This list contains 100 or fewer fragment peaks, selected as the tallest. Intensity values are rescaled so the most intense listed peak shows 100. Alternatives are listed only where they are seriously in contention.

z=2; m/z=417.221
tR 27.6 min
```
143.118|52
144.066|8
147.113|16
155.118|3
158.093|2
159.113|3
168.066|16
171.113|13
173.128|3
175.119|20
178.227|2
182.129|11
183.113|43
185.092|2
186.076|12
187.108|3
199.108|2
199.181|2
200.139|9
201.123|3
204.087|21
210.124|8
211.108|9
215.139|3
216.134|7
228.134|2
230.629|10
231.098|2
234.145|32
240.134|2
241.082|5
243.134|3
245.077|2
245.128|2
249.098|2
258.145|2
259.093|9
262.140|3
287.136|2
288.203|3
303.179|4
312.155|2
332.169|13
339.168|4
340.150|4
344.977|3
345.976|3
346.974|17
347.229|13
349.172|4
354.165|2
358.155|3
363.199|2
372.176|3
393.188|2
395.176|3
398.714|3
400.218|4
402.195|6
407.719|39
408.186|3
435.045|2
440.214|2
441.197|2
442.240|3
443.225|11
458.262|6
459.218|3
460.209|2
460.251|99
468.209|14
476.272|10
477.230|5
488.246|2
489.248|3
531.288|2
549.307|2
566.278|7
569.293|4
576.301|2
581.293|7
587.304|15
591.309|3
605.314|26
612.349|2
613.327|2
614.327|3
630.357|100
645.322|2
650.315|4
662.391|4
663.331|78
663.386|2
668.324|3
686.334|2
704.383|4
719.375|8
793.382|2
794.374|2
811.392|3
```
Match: GLSVQSDK (99%)
PTMs: none; Theoretical neutral mass: 832.4290 Da; Share of listed intensity explained: 21%; Cleavages seen: 6 of 7; Precursor neutral mass: 832.427 Da
Fragment annotation: 143.118 = a2; 147.113 = y1; 171.113 = b2; 240.134 = b3-18; 258.145 = b3; 262.140 = y2; 332.169 = y6^2; 349.172 = y3; 459.218 = y4-18; 460.209 = y4-17; 477.230 = y4; 576.301 = y5; 645.322 = y6-18; 663.331 = y6
Apparently also in the isolation window: QVEELSK (2+), giving 228.134 = b2; 234.145 = y2; 347.229 = y3; 476.272 = y4; 605.314 = y5; 686.334 = b6; 704.383 = y6

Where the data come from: Species: Mus musculus. Sample conditions: strain: TSGFP trophoblast stem cell line; material: trophoblast stem cells; genotype: Tbl1x-3xFlag overexpression; treatment: PD0325901; dose: 3 µM; extract: anti-FLAG co-immunoprecipitation of nuclear extract, on-bead digest; method: Orbitrap Fusion Lumos. Proteolytic enzyme: trypsin. The fragmentation method was HCD.